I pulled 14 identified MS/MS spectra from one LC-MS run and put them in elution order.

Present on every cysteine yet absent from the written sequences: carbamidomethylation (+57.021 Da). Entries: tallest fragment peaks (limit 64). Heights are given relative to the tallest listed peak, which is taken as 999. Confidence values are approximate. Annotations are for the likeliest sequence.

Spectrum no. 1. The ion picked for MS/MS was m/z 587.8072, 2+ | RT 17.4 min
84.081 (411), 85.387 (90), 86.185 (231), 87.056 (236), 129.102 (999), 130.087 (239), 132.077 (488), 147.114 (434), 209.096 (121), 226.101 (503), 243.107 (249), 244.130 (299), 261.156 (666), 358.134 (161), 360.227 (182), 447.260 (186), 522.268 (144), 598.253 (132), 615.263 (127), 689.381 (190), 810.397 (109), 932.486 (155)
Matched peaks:
84.08 immonium K-NH3
87.06 a1
129.10 y1-H2O
130.09 y1-NH3
147.11 y1
243.11 b2
244.13 y2-NH3
261.16 y2
358.13 b3
360.23 y3
447.26 y4
522.27 y9-NH3++
598.25 b5-NH3
615.26 b5
689.38 y6
Matches:
* NQDKELSVNK (99%)

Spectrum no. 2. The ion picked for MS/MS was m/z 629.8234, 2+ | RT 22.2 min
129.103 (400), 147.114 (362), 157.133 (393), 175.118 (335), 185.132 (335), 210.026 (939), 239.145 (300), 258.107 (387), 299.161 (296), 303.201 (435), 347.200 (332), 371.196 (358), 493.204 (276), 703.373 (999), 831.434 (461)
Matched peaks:
157.13 a2
175.12 y1
185.13 b2
258.11 int(EQ)
347.20 y3
703.37 y7
831.43 y8
Matches:
* LANEQGEVATAR (90%)

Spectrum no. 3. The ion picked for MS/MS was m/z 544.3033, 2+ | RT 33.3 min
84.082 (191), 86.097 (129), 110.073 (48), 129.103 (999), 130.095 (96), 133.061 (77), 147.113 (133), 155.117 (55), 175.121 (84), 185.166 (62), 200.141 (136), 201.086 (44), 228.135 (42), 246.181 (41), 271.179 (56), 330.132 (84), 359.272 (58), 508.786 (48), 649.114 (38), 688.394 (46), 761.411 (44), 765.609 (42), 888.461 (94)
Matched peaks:
84.08 immonium K-NH3
86.10 immonium L/I
129.10 y1-H2O
147.11 y1
200.14 b2
246.18 y2
271.18 b3
330.13 int(EAE)
359.27 y3
508.79 y9++
688.39 y6
888.46 y8
Matches:
* AKAEAEELVK (99%)

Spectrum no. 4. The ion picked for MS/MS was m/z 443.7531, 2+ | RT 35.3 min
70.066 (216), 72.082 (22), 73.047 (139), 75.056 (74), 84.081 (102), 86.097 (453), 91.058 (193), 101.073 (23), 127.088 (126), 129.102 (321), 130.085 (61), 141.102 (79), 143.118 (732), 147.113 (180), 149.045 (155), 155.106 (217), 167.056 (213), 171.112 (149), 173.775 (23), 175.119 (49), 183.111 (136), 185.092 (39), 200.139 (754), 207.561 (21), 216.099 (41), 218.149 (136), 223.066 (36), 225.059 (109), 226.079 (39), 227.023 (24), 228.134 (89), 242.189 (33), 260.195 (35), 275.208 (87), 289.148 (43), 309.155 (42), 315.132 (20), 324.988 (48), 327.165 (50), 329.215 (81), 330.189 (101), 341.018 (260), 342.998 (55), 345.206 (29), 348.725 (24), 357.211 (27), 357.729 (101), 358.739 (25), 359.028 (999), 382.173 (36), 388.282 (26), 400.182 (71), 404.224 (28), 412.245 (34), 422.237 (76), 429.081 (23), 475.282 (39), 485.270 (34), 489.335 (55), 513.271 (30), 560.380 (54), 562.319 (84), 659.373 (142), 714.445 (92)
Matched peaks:
70.07 immonium P
84.08 immonium K-NH3
86.10 immonium L/I
129.10 y1-H2O
130.09 y1-NH3
147.11 y1
200.14 a2
228.13 b2
260.20 y2
330.19 y6++
400.18 int(PSSQ)
475.28 y4
562.32 y5
659.37 y6
Matches:
* NIPSSQLK (98%)

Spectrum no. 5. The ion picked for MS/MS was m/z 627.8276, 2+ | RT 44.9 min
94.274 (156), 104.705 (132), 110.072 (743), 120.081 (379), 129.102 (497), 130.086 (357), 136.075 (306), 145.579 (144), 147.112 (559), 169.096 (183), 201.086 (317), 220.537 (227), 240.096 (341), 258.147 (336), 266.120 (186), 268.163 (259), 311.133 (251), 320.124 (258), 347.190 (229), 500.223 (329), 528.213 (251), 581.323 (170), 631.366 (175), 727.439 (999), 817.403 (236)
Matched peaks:
110.07 immonium H
120.08 immonium F
129.10 y1-H2O
130.09 y1-NH3
147.11 y1
169.10 int(PA)
201.09 int(AE)
258.15 y2-H2O
268.16 int(PAV)
320.12 b3
347.19 y3
500.22 a5
528.21 b5
581.32 int(PAVLAE)
727.44 y7
Matches:
* FDGAHPAVLAEK (90%)

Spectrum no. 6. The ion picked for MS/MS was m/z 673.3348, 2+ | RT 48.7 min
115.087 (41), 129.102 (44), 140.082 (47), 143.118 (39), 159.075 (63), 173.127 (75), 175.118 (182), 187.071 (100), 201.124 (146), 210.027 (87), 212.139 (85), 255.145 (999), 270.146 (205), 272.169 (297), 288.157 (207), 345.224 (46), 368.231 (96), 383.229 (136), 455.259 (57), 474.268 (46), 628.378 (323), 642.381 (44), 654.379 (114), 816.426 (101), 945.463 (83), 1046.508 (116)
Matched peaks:
159.08 a2
175.12 y1
187.07 b2
345.22 y3
474.27 y4
816.43 y7
945.46 y8
1046.51 y9
Matches:
* DALTEENVEAVR (99%)

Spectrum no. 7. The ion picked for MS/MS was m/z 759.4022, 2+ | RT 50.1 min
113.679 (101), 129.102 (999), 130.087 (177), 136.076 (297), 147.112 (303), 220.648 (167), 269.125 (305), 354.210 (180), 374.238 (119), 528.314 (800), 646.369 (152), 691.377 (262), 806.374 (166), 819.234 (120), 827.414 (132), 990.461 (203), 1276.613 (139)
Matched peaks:
129.10 y1-H2O
130.09 y1-NH3
136.08 immonium Y
147.11 y1
269.13 int(PGN)
374.24 y3
528.31 y5
691.38 y6
827.41 b7
1276.61 y11
Matches:
* KIENNLDYPGNIK (90%)

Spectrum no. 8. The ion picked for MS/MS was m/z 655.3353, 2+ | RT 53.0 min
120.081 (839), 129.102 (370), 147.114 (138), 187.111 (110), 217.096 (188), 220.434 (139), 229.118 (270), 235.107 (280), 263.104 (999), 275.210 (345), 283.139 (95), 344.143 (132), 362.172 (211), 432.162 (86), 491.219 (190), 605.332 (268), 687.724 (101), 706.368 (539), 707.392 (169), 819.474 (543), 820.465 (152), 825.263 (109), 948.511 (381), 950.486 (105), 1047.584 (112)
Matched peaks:
120.08 immonium F
129.10 y1-H2O
147.11 y1
229.12 b2
275.21 y2
605.33 y6
Matches:
* DLEISFGEGSKK (90%)

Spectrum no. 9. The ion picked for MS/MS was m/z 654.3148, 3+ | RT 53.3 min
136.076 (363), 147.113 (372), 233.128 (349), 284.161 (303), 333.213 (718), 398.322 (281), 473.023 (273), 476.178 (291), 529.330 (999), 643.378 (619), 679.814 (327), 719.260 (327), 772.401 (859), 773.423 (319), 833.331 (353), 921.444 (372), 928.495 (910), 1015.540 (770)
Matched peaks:
147.11 y1
284.16 int(PVS)
333.21 y3
476.18 b5
529.33 y5
643.38 y6
719.26 b7
928.50 y9
1015.54 y10
Matches:
* VGDGM[+15.9949]QDNLSGVENPVSVK (90%)

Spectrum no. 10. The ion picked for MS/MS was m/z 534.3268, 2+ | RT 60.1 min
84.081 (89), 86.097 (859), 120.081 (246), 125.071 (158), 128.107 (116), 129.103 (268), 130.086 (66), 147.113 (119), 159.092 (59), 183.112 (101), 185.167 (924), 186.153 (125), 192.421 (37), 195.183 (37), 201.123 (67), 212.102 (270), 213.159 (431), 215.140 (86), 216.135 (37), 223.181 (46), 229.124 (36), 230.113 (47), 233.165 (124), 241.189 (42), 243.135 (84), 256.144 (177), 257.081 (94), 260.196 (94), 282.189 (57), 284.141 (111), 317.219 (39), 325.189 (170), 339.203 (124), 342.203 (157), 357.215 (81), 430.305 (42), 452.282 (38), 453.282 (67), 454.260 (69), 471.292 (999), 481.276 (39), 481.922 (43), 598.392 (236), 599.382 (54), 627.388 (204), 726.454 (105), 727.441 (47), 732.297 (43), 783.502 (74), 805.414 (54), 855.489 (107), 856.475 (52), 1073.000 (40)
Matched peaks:
84.08 immonium K-NH3
86.10 immonium L/I
129.10 y1-H2O
130.09 y1-NH3
147.11 y1
185.17 a2
212.10 int(PN)
213.16 b2
215.14 int(LE-CO)
243.14 int(LE)
260.20 y2
325.19 int(PNI)
342.20 b3
357.22 y3-NH3
453.28 y4-H2O
454.26 y4-NH3
471.29 y4
627.39 y6
726.45 y7
855.49 y8
Matches:
* VLEVGVPNIK (99%)

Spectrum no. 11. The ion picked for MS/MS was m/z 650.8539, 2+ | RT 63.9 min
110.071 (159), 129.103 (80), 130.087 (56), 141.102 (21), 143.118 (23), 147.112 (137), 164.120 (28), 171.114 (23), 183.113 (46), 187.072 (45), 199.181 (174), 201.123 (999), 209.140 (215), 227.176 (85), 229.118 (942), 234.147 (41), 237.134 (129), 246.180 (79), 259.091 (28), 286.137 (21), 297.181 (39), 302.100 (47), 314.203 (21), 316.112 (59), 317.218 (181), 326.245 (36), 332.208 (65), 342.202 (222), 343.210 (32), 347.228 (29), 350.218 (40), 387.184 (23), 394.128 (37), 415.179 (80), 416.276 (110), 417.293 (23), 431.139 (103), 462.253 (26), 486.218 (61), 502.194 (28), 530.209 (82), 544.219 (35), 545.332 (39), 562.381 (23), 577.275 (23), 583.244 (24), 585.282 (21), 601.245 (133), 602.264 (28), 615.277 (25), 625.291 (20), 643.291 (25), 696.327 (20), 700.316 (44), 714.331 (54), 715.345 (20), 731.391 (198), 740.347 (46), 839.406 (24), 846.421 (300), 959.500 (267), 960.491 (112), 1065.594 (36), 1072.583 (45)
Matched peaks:
129.10 y1-H2O
130.09 y1-NH3
143.12 int(VA-CO)
147.11 y1
171.11 int(VA)
187.07 int(GE)
199.18 int(LI-CO)
201.12 a2
227.18 int(LI)
229.12 b2
246.18 y2
259.09 int(EE)
286.14 int(LDG)
302.10 int(DGE)
314.20 a3
316.11 int(GEE)
317.22 y3
342.20 b3
415.18 int(LDGE)
431.14 int(DGEE)
545.33 y5
731.39 y7
846.42 y8
959.50 y9
1072.58 y10
Matches:
* DLILDGEEVAVK (99%)
Probable second peptide in the scan: HVLIVYDDLSK, charge 2, m/z 651.36; its peaks: b2 237.13, y3 347.23, b3 350.22, y4 462.25, y6 740.35

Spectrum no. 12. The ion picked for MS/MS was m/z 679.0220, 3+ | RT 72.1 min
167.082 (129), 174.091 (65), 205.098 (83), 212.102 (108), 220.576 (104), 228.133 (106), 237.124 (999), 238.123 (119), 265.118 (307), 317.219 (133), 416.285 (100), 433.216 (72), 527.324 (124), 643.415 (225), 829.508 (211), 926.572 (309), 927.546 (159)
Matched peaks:
205.10 int(GF)
212.10 int(NP)
228.13 int(VQ)
237.12 a2
265.12 b2
317.22 y3
416.29 y4
527.32 y5-NH3
643.42 y6
829.51 y8
926.57 y9
Matches:
* TYLGFDNPNSPSVVQVGLK (90%)

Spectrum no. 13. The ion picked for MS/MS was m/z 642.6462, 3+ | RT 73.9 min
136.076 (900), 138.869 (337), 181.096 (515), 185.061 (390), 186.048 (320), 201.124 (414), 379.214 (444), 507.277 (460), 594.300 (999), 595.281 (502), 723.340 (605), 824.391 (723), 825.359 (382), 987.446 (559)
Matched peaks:
136.08 immonium Y
379.21 y3
507.28 y5
594.30 y6
595.28 b6-NH3
723.34 y7
824.39 y8
987.45 y9
Matches:
* GNPTLEVEVYTESGAFGR (90%)

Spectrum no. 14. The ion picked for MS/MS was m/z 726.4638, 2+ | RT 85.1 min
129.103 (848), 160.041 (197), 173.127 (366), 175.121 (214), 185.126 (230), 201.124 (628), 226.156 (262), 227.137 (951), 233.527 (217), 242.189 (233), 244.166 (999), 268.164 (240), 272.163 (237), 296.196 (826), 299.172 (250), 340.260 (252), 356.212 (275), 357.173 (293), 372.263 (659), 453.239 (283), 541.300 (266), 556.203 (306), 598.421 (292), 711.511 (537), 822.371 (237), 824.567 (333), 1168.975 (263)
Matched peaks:
129.10 y1-H2O
173.13 a2
201.12 b2
226.16 y2-H2O
227.14 y2-NH3
242.19 int(IK)
244.17 y2
272.16 int(SLA)
296.20 b3-H2O
299.17 int(LAN)
340.26 int(ILL)
372.26 y3
598.42 y5
711.51 y6
Matches:
* LSLANEILLIKPK (90%)

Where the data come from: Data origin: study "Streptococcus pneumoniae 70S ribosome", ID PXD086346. Sample organism: Streptococcus pneumoniae TIGR4. The study checks for ribosomal protein bL27 and its N-terminal processing in purified 70S ribosomes of Streptococcus pneumoniae. Ribosomes from wild-type TIGR4 are compared with those from a TIGR4 mutant lacking the Prp protease, one run each. Experimental condition: strain: TIGR4; material: purified 70S ribosome; extract: in-gel trypsin digest, three gel slices. Proteolysis was carried out with trypsin. Spectra were acquired on Q Exactive HF.